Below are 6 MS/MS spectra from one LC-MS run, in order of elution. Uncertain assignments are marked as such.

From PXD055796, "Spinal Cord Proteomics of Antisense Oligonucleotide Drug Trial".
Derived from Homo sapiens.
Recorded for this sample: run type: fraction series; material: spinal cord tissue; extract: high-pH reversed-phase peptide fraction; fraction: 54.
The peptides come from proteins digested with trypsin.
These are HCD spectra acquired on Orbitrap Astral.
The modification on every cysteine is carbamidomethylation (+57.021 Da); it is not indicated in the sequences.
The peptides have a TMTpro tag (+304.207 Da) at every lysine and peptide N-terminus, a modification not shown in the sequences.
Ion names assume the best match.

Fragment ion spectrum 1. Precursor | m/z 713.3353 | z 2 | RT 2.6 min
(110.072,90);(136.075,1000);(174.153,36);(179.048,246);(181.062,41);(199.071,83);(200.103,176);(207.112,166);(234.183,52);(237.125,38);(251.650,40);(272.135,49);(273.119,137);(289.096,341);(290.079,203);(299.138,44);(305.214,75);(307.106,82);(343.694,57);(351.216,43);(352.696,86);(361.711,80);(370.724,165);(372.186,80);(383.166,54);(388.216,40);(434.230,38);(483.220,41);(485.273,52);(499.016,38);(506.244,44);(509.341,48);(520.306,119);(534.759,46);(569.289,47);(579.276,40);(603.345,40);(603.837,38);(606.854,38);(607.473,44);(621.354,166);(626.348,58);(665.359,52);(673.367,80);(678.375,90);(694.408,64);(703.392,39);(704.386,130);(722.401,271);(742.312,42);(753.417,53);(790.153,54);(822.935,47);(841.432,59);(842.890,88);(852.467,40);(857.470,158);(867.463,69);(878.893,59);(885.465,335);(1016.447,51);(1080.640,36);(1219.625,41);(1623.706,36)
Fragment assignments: 179.05 [y1] | 307.11 [y2] | 520.31 [b2] | 621.35 [b3] | 722.40 [b4] | 885.47 [b5] | 289.10 [y2-18] | 290.08 [y2-17] | 603.35 [b3-18] | 704.39 [b4-18] | 694.41 [a4] | 857.47 [a5] | 200.10 [int(AQ)] | 136.08 [imm(Y)] | 305.21 [whole tag]
Top candidate: SQTTYYAQC
Posterior probability: 99%
Also possible: none
Elemental formula: C55[13C]7H93N13[15N]2O21S | Precursor error: -0.4 ppm | Matched intensity: 54% | Source protein: Endophilin-B2 (SH3GLB2, Q9NR46) | Protein positions: 259-267 | Cleavage: one end was not made by the enzyme

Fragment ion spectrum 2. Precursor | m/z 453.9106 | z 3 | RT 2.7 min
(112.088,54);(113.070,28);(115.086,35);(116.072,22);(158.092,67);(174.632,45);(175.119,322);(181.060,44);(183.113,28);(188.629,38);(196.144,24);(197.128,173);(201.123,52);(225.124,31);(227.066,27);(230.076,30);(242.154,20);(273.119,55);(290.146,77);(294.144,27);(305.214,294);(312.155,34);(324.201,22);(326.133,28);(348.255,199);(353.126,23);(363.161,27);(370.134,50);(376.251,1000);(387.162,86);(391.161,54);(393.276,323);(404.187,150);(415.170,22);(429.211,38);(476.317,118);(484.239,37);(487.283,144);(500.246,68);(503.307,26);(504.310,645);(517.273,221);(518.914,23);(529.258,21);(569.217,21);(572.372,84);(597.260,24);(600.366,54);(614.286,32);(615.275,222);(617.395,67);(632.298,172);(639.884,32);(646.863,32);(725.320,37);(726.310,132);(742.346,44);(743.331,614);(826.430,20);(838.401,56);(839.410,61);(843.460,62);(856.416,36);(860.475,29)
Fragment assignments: none
Top candidate: no peptide assigned

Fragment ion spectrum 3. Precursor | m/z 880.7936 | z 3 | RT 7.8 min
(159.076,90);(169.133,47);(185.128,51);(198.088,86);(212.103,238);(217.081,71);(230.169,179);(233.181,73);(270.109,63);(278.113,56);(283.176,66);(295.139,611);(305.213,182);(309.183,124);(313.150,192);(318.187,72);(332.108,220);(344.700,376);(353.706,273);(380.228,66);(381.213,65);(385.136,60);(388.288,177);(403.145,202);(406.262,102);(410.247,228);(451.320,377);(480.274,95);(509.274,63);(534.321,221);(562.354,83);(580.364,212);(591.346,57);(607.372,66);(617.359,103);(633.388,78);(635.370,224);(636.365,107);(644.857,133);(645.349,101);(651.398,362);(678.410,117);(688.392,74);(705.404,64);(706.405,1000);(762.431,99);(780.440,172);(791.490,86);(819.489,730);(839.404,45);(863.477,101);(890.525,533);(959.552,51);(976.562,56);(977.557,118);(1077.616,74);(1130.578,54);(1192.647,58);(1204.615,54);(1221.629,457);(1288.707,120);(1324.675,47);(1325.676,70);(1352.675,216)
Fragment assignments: 451.32 [y1] | 580.36 [y2] | 651.40 [y3] | 780.44 [y4] | 863.48 [y5] | 976.56 [y6] | 1077.62 [y7] | 1288.71 [y9] | 644.86 [y9(2+)] | 406.26 [b1] | 534.32 [b2] | 635.37 [b3] | 706.41 [b4] | 819.49 [b5] | 890.53 [b6] | 977.56 [b7] | 1221.63 [b9] | 1352.68 [b10] | 562.35 [y2-18] | 633.39 [y3-18] | 762.43 [y4-18] | 480.27 [y6-17(2+)] | 617.36 [b3-18] | 688.39 [b4-18] | 959.55 [b7-18] | 607.37 [a3] | 678.41 [a4] | 791.49 [a5] | 1324.68 [a10] | 159.08 [int(AS)] | 185.13 [int(AI)] | 212.10 [int(PN)] | 217.08 [int(SE)] | 295.14 [int(PNT-18)] | 313.15 [int(PNT)] | 332.11 [int(SED)] | 403.15 [int(ASED)] | 509.27 [int(PNTLT[Dehydrated])] | 305.21 [whole tag] | 1325.68 [a10 iso1]
Top candidate: TQTAIASEDMPNTLT[Dehydrated]EAEK
Posterior probability: 85%
Also possible: something unlisted (prob. 15%)
Elemental formula: C100[13C]14H188N24[15N]4O40S | Precursor error: -0.7 ppm | Matched intensity: 76% | Source protein: Spectrin beta chain, non-erythrocytic 1 (SPTBN1, Q01082) | Protein positions: 1081-1099

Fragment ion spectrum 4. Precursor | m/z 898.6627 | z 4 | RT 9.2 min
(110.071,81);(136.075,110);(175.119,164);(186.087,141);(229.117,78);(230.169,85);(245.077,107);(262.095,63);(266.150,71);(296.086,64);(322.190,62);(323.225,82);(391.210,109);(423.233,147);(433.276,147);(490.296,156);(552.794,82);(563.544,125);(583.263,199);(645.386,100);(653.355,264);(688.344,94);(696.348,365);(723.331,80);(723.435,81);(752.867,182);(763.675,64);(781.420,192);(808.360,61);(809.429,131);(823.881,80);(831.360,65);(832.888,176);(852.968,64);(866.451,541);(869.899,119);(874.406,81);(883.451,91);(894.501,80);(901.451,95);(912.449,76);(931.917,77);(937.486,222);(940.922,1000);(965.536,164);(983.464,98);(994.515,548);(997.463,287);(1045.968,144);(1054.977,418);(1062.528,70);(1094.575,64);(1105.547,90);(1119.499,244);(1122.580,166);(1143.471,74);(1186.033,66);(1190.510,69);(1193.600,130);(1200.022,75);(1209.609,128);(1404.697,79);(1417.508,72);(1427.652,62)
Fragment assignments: 175.12 [y1] | 322.19 [y2] | 423.23 [y3] | 583.26 [y4] | 696.35 [y5] | 809.43 [y6] | 866.45 [y7] | 937.49 [y8] | 994.52 [y9] | 1122.58 [y10] | 1193.60 [y11] | 433.28 [b1] | 490.30 [b2] | 653.36 [b3] | 781.42 [b4] | 894.50 [b5] | 965.54 [b6] | 1094.58 [b7] | 1209.61 [b8] | 752.87 [b11(2+)] | 832.89 [b12(2+)] | 940.92 [b14(2+)] | 997.46 [b15(2+)] | 1054.98 [b16(2+)] | 1119.50 [b17(2+)] | 1105.55 [y10-17] | 823.88 [b12-18(2+)] | 874.41 [b13-18(2+)] | 931.92 [b14-18(2+)] | 1045.97 [b16-18(2+)] | 1190.51 [b18-18(2+)] | 186.09 [int(QG)] | 229.12 [int(DI)] | 245.08 [int(ED)] | 110.07 [imm(H)] | 136.08 [imm(Y)]
Top candidate: QGYQLAEDGHTCTDIDECAQGAGILCTFR with an M+1 precursor
Posterior probability: 99%
Also possible: none
Elemental formula: C143[13C]7H233N41[15N]2O53S3 | Matched intensity: 76% | Source protein: Fibulin-2 (FBLN2, P98095) | Protein positions: 969-997

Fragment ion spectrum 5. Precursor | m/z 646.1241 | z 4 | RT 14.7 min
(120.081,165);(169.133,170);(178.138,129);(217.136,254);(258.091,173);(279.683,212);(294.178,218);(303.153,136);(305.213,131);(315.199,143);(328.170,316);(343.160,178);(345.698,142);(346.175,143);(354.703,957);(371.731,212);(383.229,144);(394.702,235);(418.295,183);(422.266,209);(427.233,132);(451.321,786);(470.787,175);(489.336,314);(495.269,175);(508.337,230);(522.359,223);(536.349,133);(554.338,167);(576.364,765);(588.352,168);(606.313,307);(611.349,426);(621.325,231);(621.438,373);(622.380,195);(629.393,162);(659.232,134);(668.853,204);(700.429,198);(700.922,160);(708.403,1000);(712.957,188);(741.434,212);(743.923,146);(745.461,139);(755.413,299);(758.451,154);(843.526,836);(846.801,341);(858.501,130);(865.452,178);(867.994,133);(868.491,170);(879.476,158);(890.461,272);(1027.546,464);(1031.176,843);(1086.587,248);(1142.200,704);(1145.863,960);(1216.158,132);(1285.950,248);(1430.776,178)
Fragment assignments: 451.32 [y1] | 611.35 [y2] | 708.40 [y3] | 354.70 [y3(2+)] | 879.48 [y5] | 418.30 [b1] | 489.34 [b2] | 576.36 [b3] | 843.53 [b6] | 629.39 [b4-18] | 346.18 [int(PFT)] | 120.08 [imm(F)] | 305.21 [whole tag]
Top candidate: LASAPVPFTVLSLTGNPCK with an M+1 precursor
Posterior probability: 90%
Also possible: none
Elemental formula: C105[13C]14H196N24[15N]4O32S | Matched intensity: 33% | Source protein: E3 ubiquitin-protein ligase UBR4 (UBR4, Q5T4S7) | Protein positions: 1945-1963

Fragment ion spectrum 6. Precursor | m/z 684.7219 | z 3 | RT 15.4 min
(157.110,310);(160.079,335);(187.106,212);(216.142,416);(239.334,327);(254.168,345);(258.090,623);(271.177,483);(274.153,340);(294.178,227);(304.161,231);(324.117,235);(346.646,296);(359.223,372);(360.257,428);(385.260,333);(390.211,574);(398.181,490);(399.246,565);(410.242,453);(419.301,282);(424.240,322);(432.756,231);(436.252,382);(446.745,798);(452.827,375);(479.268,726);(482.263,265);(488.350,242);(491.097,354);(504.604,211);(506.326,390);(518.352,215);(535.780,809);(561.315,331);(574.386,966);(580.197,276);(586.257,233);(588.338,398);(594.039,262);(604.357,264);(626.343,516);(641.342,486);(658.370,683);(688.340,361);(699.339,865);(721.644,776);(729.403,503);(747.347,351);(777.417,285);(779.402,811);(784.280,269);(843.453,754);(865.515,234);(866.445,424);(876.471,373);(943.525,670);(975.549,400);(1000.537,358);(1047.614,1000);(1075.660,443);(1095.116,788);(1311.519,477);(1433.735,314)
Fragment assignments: 561.32 [y4] | 658.37 [y5] | 729.40 [y6] | 876.47 [y7] | 975.55 [y8] | 436.25 [b1] | 779.40 [b5] | 271.18 [y2-17] | 641.34 [y5-17]
Top candidate: MSANALAIVFAPCILR with an M+1 precursor
Posterior probability: 90%
Also possible: none
Elemental formula: C86[13C]7H156N22[15N]2O23S2 | Matched intensity: 16% | Source protein: Unconventional myosin-IXa (MYO9A, B2RTY4) | Protein positions: 2204-2219